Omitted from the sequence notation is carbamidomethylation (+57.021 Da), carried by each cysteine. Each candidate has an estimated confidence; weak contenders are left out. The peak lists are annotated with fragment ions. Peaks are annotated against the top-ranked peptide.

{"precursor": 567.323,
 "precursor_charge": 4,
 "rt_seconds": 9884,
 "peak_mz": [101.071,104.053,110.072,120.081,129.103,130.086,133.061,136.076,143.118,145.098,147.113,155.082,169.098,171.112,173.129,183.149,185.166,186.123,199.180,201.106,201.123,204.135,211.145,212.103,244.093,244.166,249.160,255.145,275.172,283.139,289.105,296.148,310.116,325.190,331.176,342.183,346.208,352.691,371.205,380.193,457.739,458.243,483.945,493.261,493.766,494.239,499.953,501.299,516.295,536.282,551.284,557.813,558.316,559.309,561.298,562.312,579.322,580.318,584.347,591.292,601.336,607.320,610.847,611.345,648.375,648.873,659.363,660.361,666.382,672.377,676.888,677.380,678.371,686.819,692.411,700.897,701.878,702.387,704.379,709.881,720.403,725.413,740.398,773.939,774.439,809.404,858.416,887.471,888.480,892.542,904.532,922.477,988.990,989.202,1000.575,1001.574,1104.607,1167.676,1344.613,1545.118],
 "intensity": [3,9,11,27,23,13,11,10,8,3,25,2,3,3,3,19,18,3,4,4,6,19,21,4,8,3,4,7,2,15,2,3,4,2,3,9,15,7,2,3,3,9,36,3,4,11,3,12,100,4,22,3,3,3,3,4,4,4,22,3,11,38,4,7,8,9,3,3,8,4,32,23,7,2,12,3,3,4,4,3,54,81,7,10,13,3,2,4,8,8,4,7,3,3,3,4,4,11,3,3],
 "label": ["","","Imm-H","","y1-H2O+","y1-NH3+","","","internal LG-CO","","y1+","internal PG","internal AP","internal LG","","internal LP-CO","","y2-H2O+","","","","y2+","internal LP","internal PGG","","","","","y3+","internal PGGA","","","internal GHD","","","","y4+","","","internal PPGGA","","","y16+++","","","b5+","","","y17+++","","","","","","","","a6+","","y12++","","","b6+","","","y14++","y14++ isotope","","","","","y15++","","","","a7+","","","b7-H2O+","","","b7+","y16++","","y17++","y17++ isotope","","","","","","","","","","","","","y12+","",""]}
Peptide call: ALGHDLLPPGGAPAGLRVLDAAGK
ID confidence: 90%
Modifications: none; Explained intensity: 63%; Protein's organism: Homo sapiens

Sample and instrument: Origin (species): Homo sapiens. Conditions of this sample: method: Q Exactive, LC-MS/MS. Proteins were subjected to digestion with trypsin. Fragmentation was carried out by HCD.